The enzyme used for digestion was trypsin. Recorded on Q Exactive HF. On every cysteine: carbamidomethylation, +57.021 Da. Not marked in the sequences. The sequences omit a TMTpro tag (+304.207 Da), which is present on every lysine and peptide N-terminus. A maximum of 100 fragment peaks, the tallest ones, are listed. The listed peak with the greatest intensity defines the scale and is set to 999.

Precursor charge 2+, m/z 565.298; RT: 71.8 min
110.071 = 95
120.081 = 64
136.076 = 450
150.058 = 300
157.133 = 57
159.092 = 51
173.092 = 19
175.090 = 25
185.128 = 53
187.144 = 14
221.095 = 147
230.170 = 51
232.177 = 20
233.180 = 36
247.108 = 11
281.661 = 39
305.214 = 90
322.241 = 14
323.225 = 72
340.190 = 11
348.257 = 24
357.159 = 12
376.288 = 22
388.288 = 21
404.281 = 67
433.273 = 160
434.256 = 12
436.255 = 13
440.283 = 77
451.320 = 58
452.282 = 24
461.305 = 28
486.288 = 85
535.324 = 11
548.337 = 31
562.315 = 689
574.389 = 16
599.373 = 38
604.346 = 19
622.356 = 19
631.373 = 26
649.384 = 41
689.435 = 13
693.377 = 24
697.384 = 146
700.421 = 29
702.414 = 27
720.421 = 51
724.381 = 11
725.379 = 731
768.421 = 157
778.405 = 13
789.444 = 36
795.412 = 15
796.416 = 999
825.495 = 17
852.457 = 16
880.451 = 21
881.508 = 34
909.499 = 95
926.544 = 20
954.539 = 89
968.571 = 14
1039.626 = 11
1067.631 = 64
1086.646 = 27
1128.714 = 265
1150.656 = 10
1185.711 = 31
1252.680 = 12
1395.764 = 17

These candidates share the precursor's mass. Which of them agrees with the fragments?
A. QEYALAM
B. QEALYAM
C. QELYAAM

Option: A; peptide: QEYALAM. Totals of matched b and y ions: 7 for A, 5 for B and 5 for C.

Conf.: fairly high
Peaks accounted for: 136.076 immonium Y | 150.058 y_1 | 157.133 int(AL-CO) | 185.128 int(AL) | 221.095 y_2 | 305.214 intact tag | 433.273 b_1 | 562.315 b_2 | 697.384 a_3 | 725.379 b_3 | 768.421 a_4 | 778.405 b_4-H2O | 796.416 b_4 | 881.508 a_5 | 909.499 b_5